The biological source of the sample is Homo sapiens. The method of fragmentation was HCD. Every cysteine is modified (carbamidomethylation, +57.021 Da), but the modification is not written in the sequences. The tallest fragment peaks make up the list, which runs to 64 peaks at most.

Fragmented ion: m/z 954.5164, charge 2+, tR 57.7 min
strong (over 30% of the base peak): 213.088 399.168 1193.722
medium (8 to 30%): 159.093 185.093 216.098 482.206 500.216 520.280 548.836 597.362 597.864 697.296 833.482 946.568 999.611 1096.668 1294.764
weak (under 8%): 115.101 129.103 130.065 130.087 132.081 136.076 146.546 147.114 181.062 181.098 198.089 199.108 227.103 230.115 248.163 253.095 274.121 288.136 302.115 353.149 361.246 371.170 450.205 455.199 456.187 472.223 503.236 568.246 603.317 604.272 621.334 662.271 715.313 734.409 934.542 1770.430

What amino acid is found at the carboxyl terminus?
Lysine [K].

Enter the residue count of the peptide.
Length: 17 residues.

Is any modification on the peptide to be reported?
No, nothing to report.

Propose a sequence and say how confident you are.
SQPDWTPPPEVTLVLTK, very high

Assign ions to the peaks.
y1-H2O at 129.103, y1-NH3 at 130.087, y1 at 147.114, imm W at 159.093, internal-TP-H2O at 181.098, internal-PD-CO at 185.093, b2-H2O at 198.089, internal-TP at 199.108, internal-PD at 213.088, b2 at 216.098, internal-PE at 227.103, y2 at 248.163, internal-DW-CO at 274.121, internal-WT at 288.136, internal-DW at 302.115, y3 at 361.246, internal-PDW at 399.168, internal-PDWT at 500.216, internal-PPPEV at 520.280, y10²⁺ at 548.836, y11²⁺ at 597.362, y11²⁺+i at 597.864, b6-H2O at 697.296, b6 at 715.313, y9 at 999.611, y10 at 1096.668, y11 at 1193.722, y12 at 1294.764

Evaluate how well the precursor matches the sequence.
Calculated m/z: 954.5093; error: +7.4 ppm.

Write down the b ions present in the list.
b2 and b6.